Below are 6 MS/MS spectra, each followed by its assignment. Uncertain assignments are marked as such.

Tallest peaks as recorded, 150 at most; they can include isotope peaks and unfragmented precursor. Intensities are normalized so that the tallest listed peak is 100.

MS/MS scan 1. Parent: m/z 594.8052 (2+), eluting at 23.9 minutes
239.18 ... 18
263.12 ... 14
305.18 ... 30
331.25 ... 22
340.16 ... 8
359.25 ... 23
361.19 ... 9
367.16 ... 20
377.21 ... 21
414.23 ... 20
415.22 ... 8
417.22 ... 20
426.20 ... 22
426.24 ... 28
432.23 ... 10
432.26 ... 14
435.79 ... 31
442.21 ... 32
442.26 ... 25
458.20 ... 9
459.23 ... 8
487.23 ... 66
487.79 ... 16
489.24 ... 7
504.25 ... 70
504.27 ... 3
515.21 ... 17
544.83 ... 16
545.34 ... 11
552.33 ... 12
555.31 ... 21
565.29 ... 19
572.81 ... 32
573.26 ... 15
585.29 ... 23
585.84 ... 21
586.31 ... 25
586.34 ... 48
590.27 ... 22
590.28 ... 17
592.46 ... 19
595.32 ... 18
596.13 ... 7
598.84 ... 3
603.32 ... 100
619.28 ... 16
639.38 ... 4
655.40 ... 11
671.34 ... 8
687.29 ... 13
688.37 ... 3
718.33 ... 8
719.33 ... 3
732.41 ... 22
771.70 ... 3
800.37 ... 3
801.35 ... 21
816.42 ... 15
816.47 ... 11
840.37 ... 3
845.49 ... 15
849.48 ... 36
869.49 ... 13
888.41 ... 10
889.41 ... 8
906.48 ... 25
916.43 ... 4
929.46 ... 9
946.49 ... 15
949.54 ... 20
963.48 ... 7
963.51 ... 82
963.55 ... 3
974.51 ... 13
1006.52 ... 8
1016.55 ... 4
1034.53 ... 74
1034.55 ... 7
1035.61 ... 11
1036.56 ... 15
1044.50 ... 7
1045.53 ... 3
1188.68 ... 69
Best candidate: [Carbamidomethyl]-PAGGFVVGDGQK
Match confidence: good, 85%
Not ruled out: nothing close
Ion assignments:
  603.32 y6
  1034.53 y11
  504.25 y5
  487.23 b5
  906.48 y9
  586.31 b6
  585.29 y6-H2O
  946.49 y10-NH3
  340.16 b4
  963.48 y10

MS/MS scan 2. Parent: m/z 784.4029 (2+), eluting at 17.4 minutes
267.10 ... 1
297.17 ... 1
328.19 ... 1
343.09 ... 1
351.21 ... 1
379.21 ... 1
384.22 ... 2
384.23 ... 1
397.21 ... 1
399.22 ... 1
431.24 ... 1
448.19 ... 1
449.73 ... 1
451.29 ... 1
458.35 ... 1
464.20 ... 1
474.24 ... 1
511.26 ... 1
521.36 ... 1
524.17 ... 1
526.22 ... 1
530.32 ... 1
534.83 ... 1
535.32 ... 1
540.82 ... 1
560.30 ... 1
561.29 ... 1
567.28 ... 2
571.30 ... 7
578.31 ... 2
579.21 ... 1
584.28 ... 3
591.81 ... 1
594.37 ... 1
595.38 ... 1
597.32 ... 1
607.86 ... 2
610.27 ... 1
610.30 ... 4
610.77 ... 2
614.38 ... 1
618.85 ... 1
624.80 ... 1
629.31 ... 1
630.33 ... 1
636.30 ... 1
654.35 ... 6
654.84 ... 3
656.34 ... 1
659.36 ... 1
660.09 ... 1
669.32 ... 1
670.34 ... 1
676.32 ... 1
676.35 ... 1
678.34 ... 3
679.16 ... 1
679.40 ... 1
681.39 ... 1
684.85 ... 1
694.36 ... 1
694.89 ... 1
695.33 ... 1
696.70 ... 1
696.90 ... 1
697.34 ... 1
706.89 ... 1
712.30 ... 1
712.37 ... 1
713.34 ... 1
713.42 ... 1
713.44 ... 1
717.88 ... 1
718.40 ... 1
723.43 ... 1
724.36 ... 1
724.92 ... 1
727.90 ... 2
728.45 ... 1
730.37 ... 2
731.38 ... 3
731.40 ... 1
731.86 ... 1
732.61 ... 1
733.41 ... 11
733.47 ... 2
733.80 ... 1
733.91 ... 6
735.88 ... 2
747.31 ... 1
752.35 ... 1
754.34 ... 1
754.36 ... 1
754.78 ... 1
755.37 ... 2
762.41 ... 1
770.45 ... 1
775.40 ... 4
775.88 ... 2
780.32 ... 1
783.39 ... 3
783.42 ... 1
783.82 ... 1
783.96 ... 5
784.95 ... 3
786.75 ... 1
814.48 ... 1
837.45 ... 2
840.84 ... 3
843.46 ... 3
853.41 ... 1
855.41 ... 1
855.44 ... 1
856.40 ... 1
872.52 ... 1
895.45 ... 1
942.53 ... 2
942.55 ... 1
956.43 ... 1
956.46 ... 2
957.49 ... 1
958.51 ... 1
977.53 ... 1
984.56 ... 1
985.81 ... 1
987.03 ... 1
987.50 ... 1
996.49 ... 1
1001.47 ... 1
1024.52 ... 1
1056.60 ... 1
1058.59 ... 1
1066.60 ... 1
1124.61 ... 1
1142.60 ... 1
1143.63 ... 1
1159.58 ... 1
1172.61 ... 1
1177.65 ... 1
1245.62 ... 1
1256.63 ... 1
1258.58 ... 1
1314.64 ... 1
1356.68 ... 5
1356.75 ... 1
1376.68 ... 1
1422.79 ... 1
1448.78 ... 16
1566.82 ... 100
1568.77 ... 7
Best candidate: MKHNNVIPSSHFR picked at isotope +1
Match confidence: tentative, 40%
Not ruled out: nothing close
Ion assignments:
  775.40 precursor-NH3(2+)
  843.46 y7
  731.38 y6 13C
  837.45 b7
  730.37 y6
  942.53 y8
  713.34 y6-NH3
  397.21 b3
  511.26 b9(2+)
  724.36 b6
  1245.62 b11

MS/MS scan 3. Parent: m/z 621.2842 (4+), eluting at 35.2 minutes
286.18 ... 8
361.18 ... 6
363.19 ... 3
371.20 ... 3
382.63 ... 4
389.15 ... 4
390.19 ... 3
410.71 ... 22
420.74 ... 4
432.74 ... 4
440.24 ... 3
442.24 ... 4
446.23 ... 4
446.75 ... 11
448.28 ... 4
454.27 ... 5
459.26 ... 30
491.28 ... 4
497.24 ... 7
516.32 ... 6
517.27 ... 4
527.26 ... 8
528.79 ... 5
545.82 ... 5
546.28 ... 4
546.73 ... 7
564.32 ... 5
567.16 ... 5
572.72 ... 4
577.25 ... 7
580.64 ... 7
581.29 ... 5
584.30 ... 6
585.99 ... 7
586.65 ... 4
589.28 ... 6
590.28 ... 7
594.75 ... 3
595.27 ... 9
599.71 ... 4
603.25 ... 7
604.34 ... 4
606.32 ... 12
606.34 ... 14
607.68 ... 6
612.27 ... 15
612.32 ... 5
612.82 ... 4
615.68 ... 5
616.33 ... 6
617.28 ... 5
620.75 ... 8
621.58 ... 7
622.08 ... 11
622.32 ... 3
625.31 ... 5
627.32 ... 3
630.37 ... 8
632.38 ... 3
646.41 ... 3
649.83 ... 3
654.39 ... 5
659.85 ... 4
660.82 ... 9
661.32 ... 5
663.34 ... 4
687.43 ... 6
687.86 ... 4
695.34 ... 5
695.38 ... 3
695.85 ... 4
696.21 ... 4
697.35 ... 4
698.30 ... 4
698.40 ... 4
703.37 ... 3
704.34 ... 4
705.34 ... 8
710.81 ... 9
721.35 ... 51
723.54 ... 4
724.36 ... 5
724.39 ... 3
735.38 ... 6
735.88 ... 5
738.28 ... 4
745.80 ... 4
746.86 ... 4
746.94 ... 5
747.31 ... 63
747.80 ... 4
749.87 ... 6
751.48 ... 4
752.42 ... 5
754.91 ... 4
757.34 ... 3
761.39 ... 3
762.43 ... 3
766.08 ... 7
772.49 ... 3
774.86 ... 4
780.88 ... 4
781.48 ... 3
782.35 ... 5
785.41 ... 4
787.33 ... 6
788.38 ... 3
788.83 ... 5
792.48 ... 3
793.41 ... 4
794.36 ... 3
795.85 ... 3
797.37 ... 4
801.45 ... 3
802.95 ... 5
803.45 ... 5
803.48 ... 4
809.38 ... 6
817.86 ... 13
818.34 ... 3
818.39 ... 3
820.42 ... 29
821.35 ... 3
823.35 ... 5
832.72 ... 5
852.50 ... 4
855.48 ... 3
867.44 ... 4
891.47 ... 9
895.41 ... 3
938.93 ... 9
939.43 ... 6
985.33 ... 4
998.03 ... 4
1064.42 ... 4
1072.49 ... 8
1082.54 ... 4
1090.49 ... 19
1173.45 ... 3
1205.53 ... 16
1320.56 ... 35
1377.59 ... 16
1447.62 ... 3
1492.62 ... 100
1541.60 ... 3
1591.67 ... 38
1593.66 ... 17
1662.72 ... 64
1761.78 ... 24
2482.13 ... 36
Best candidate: RYPERC[Carbamidomethyl]NNDN[Deamidated]GDVAVDFFHR
Match confidence: fair, 70%
Not ruled out: RYPERC[Carbamidomethyl]NNDNGDVAVDFFHR picked at isotope +1 (speculative, 15%)
The 1 Da shift has two readings: isotope or deamidation.
Ion assignments, assuming the first:
  1492.62 b12
  1662.72 b14
  721.35 y5
  1591.67 b13
  2482.13 precursor
  1320.56 b10
  459.26 y3
  820.42 y6
  1761.78 b15
  410.71 y6(2+)
  1090.49 b8
  1205.53 b9
  1377.59 b11
  606.32 y4
  891.47 y7
  938.93 b16(2+)
  1072.49 b8-H2O
  603.25 b9(2+)
  361.18 y5(2+)
  787.33 b13-H2O(2+)
  939.43 b16(2+) 13C
  589.28 y4-NH3
  823.35 b14-NH3(2+)
  738.28 b12-NH3(2+)
  704.34 y5-NH3
  446.23 y7(2+)
  546.28 b4
  594.75 b9-NH3(2+)

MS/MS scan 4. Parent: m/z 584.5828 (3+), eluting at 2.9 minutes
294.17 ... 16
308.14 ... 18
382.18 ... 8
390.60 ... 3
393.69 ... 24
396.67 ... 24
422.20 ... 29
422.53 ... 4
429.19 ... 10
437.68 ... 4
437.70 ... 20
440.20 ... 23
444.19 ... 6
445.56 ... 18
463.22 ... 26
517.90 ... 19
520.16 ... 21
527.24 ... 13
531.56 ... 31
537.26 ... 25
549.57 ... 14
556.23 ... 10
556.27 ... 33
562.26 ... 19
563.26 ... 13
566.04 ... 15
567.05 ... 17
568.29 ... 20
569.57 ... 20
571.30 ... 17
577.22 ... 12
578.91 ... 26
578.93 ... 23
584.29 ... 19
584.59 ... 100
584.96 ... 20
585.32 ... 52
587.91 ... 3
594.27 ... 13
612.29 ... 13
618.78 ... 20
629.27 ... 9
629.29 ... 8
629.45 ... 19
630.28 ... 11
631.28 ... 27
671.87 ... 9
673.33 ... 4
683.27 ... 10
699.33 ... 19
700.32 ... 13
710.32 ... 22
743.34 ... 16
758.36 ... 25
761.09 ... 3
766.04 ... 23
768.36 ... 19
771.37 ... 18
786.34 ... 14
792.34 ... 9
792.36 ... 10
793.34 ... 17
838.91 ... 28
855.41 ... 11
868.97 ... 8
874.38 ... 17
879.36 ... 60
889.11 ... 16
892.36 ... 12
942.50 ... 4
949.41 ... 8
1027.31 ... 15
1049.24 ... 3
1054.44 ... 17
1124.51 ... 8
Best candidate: HRSSSGSSSSYGQHGSGS
Match confidence: good, 90%
Not ruled out: nothing close
Ion assignments:
  584.59 precursor(3+)
  879.36 y9
  578.91 precursor-NH3(3+)
  537.26 b5-H2O
  758.36 a8
  393.69 b8(2+)
  396.67 y8(2+)
  440.20 y9(2+)
  699.33 b7
  768.36 b8-H2O
  294.17 b2
  786.34 b8
  594.27 b6-H2O
  612.29 b6
  792.34 y8
  629.27 y7
  444.19 y5

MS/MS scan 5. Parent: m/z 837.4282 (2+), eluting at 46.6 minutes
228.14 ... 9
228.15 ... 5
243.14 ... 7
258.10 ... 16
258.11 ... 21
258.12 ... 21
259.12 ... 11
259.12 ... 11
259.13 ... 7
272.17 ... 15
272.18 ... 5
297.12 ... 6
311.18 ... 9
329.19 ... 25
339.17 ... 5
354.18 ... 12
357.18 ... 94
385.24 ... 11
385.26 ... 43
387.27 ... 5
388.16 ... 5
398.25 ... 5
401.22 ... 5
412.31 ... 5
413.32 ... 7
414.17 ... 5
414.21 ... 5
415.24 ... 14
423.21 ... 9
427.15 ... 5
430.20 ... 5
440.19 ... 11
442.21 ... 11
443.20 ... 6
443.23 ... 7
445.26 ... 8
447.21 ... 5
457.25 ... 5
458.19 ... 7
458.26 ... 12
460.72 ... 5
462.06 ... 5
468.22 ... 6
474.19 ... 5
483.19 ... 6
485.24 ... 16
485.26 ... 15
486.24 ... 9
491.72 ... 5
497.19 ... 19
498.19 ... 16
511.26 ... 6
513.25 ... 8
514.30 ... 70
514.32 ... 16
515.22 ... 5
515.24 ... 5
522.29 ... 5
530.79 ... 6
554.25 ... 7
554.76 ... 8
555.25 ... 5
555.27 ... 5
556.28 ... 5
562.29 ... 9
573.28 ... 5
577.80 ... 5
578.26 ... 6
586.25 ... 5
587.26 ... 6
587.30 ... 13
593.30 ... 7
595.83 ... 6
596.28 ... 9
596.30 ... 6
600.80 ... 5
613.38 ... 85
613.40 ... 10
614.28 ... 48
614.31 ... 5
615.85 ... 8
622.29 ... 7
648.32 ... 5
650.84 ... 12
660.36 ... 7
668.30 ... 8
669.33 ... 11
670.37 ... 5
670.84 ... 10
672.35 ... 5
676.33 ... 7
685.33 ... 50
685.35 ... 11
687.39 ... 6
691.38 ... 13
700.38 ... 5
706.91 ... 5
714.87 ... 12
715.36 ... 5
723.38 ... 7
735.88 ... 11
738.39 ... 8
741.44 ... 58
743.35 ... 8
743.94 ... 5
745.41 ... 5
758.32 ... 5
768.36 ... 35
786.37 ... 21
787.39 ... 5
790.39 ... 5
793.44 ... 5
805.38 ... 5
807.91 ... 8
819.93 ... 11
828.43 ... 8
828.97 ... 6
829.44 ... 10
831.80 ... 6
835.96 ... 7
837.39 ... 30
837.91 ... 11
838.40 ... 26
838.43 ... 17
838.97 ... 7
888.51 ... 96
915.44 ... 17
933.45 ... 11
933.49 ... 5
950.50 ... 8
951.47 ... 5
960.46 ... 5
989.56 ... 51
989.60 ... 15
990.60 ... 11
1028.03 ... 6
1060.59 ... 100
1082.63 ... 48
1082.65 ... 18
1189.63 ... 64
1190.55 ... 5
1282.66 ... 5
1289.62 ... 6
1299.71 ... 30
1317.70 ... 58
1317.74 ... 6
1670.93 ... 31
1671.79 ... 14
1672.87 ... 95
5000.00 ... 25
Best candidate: unknown

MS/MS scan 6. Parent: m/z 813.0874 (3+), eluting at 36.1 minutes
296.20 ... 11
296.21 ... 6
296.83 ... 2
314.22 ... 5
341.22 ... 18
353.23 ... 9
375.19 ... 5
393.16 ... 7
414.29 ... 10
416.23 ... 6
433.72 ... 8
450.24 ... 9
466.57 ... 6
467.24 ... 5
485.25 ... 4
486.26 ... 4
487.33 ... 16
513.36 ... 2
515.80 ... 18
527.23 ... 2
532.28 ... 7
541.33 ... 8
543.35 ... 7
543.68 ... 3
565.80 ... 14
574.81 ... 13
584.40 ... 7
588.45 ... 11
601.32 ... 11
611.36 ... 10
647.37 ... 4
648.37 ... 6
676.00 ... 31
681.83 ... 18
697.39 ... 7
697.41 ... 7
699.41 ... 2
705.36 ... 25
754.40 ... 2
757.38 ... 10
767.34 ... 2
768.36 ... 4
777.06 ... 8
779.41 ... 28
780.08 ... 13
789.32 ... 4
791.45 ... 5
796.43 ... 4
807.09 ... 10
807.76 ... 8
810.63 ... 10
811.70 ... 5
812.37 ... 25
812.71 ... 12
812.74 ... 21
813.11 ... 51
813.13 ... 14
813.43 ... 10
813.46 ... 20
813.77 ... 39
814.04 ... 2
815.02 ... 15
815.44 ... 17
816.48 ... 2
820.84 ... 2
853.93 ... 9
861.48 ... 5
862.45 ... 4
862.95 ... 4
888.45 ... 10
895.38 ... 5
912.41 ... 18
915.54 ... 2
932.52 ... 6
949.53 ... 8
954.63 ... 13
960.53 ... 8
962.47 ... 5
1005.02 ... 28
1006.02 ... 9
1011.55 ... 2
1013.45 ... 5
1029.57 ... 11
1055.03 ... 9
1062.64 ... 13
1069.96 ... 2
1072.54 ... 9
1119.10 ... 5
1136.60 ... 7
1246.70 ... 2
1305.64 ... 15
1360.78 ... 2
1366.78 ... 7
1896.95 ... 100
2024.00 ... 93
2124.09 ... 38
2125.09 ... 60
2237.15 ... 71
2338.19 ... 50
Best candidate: VTIVQSSTVYNDTPATIDK[Carbamidomethyl]AEK
Match confidence: speculative, 20%
Not ruled out: VTIVQSSTVYNDTPATIDKAE[Carbamidomethyl]K (speculative, 5%); VTIVQSSTVYNDTPATID[Carbamidomethyl]KAEK (speculative, 5%)
The peaks do not settle the modification site.
Ion assignments, assuming the first:
  1896.95 y17
  2237.15 y20
  2125.09 y19 13C
  2338.19 y21
  2124.09 y19
  341.22 internal IVQ
  565.80 y10(2+)
  296.20 b3-H2O
  1029.57 y9
  807.09 precursor-H2O(3+)
  1072.54 b20-H2O(2+)
  541.33 b5
  697.39 b7-H2O
  932.52 y8
  375.19 internal SSTV
  861.48 y7
  1119.10 y20(2+)
  915.54 b9
  1011.55 y9-H2O

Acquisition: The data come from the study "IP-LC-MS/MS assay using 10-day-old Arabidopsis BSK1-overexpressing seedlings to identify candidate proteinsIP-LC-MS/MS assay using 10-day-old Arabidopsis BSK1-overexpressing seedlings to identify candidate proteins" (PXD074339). Sample from Arabidopsis thaliana. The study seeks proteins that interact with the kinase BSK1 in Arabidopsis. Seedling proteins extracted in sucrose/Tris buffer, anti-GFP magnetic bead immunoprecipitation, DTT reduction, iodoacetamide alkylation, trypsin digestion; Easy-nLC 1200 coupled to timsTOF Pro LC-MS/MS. The sample: material: seedlings; time: 10 days; extract: anti-GFP immunoprecipitation. The digest was prepared with trypsin. Precursors were fragmented using CID; instrument: timsTOF Pro.